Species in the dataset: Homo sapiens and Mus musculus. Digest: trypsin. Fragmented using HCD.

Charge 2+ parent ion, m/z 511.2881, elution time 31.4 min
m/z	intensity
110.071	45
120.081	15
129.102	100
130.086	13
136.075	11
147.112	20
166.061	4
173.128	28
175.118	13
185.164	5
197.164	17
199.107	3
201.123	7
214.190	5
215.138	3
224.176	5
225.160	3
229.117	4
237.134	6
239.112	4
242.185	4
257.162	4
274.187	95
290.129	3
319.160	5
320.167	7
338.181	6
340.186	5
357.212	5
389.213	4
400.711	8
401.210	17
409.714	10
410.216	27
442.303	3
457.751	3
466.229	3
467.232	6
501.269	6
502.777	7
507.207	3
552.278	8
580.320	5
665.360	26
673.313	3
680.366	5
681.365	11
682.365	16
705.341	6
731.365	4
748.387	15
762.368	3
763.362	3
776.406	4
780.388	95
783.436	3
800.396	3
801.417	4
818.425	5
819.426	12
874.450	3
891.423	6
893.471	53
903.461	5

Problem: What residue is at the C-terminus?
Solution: R = arginine.

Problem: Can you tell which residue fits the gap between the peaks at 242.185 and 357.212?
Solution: The distance between the peaks is 115.027, which fits the residue mass of aspartate (D), 115.027.

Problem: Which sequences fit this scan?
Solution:
#1 KIDLYDVR, 0.99

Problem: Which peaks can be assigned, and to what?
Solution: y(6) = 780.388, y(2) = 274.187, y(7) = 893.471, y(5) = 665.360, b(6) = 748.387, y(1) = 175.118, imm Y = 136.075, y(4) = 552.278, int(ID-CO) = 201.123, precursor-NH3++ = 502.777, b(3)-NH3 = 340.186, b(2)-H2O = 224.176, b(3) = 357.212, a(2) = 214.190, b(2) = 242.185, b(6)-NH3 = 731.365, y(3) = 389.213, y(2)-NH3 = 257.162, int(ID) = 229.117, int(DLYD) = 507.207, b(2)-NH3 = 225.160, y(6)-NH3 = 763.362

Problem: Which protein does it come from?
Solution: Voltage-dependent calcium channel subunit alpha-2/delta-1 (CACNA2D1, P54289, Homo sapiens), residues 232 to 239 (other genes whose proteins hold it: 3).